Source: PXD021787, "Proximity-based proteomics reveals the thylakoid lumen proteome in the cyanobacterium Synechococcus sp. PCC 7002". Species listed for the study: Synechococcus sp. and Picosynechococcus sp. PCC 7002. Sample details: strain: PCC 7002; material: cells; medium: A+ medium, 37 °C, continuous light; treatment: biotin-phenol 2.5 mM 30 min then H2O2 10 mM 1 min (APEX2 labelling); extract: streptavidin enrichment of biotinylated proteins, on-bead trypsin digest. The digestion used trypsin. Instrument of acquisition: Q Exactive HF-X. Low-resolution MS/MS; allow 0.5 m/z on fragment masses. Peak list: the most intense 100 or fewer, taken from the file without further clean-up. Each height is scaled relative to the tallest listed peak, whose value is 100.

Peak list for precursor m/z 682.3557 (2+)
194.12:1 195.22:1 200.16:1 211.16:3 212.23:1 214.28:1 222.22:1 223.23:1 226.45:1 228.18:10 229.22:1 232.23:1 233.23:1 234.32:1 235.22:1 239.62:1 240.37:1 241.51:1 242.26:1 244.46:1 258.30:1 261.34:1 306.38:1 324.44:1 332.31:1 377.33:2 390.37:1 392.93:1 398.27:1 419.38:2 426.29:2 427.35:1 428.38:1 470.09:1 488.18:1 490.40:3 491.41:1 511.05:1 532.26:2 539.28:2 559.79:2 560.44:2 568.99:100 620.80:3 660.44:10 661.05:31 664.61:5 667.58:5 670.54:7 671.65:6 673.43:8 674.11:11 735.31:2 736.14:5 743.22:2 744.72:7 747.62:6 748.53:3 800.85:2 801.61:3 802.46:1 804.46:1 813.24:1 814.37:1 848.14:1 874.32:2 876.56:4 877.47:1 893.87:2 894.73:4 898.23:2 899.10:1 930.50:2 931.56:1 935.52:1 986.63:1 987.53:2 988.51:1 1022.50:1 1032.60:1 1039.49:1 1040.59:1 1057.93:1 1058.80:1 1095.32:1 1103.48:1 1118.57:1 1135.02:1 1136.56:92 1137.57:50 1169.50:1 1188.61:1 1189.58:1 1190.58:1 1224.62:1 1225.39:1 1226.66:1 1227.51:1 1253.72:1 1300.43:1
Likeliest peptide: VQPYEGTVIAMR (prob. 99%)
Modifications: none
Mass error: +0.2 ppm
Bond coverage: 5 of 11
Protein: Large ribosomal subunit protein bL19 (rplS, B1XJH5)
Measured neutral mass: 1362.697 Da
Peak assignments: 211.16 = b2-NH3; 228.18 = b2; 377.33 = y3; 490.40 = y4; 491.41 = y4 isotope; 568.99 = y10^2; 747.62 = y7; 748.53 = y7 isotope; 876.56 = y8; 877.47 = y8 isotope; 1136.56 = y10; 1137.57 = y10 isotope